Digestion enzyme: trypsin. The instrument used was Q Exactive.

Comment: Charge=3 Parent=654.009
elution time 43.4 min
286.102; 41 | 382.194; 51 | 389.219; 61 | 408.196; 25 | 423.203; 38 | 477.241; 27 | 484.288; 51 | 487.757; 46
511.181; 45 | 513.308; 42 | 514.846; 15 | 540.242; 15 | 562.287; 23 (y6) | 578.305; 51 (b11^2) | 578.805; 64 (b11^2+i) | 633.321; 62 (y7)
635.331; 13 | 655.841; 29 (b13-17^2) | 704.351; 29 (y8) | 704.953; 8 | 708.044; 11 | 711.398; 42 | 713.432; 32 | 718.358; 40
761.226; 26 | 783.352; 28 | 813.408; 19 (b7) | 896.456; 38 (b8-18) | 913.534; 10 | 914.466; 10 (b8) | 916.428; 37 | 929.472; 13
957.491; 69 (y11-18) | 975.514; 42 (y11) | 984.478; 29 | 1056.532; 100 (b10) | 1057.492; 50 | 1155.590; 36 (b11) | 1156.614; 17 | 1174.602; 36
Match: LDRLEADTAAVTAAADAASK
Confidence in the match: 90%
Chemical formula: C81H138N24O32; Calculated mass: 1958.9909 Da; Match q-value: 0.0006; Protein: Uncharacterized protein (CHLRE_18g749797v5, A0A2K3CNK3); Organism: Chlamydomonas reinhardtii; Precursor neutral mass: 1959.005 Da; Order not shown by the fragments: L1-D7, A15-K20